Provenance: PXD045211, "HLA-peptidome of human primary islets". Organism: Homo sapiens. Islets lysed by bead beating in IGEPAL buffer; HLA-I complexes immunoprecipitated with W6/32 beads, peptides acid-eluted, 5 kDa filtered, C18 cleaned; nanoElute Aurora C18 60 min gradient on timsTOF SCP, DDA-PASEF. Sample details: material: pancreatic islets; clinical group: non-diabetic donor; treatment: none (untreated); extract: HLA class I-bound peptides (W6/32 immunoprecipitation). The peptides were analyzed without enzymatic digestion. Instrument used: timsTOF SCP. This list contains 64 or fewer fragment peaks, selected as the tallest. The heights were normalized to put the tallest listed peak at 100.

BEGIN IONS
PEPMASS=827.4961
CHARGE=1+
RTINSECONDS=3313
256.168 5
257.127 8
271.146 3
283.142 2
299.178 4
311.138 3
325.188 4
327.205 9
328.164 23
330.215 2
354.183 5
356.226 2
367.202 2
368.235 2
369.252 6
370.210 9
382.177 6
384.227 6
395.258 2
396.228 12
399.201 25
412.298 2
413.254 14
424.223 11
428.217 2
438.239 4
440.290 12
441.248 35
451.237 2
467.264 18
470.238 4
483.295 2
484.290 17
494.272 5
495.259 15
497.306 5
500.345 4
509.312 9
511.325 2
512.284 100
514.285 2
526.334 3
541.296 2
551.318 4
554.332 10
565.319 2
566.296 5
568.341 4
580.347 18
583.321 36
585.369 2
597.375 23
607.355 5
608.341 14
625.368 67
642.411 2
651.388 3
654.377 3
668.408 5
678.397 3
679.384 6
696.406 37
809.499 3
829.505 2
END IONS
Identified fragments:
500.345  y5
257.127  b3 +GQA
328.164  b4 +A
441.248  b5 +I
512.284  b6 +A
625.368  b7 +I
696.406  b8 +A
369.252  y4-H2O
311.138  b4-NH3
424.223  b5-NH3
494.272  b6-H2O
495.259  b6-NH3
607.355  b7-H2O
608.341  b7-NH3
678.397  b8-H2O
679.384  b8-NH3
413.254  a5
484.290  a6
597.375  a7
668.408  a8
809.499  precursor-H2O
256.168  internal AAI
271.146  internal QAA
327.205  internal AAIA
384.227  internal QAAI
Call: GQAAIAIAL 98%
Calculated mass: 826.4913 Da; Intensity explained: 64%; Cleavages seen: 6 of 8; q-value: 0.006; Protein: Fatty acid synthase (FASN, P49327); Residues: 1681-1689; Order not shown by the fragments: G1-A3